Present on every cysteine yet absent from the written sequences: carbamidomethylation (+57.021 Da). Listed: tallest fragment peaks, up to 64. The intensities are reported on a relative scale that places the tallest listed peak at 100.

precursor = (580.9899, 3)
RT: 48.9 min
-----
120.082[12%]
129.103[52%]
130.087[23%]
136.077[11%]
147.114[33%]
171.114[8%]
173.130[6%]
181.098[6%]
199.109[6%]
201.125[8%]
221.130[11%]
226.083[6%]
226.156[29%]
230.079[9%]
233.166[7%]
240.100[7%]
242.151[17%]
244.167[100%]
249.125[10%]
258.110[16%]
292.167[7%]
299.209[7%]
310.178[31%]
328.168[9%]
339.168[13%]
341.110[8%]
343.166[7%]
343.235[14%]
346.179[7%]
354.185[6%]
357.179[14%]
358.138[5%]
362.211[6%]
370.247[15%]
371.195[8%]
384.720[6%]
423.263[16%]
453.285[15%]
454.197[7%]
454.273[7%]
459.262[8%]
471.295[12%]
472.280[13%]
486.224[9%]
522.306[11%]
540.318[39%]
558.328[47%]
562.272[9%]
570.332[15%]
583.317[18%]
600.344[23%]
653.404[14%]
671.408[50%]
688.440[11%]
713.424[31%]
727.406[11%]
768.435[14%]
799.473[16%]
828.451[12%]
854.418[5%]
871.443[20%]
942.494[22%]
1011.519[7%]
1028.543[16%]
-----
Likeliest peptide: KGLATSLQNDLQEVPK
Estimated confidence: 99%
PTMs: none | Calculated monoisotopic mass: 1739.9418 Da | Error: +3.5 ppm | Cleavages seen: 13 of 15 | Source protein: Spartin (SPART, Q8N0X7) | Species: Homo sapiens
Peak identities:
- y2, 244.167
- y1-H2O, 129.103
- b7, 671.408
- b6, 558.328
- b6-H2O, 540.318
- y1, 147.114
- y6, 713.424
- y2-H2O, 226.156
- y5, 600.344
- y1-NH3, 130.087
- y8, 942.494
- y5-NH3, 583.317
- internal LQ, 242.151
- b8, 799.473
- internal QE, 258.110
- b10, 1028.543
- b5-H2O, 453.285
- b4, 370.247
- internal DLQ, 357.179
- b7-H2O, 653.404
- y3, 343.235
- y4, 472.280
- y7, 828.451
- b5, 471.295
- internal ND, 230.079
- internal DLQE, 486.224
- internal SL, 201.125
- internal LQE, 371.195
- internal GL, 171.114
- b5-NH3, 454.273
- b10-NH3, 1011.519
- b3, 299.209
- internal NDL, 343.166
- internal QE-H2O, 240.100
- internal SL-CO, 173.130
- internal QND, 358.138

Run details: The sample is from Homo sapiens. MS2 fragmentation method: HCD.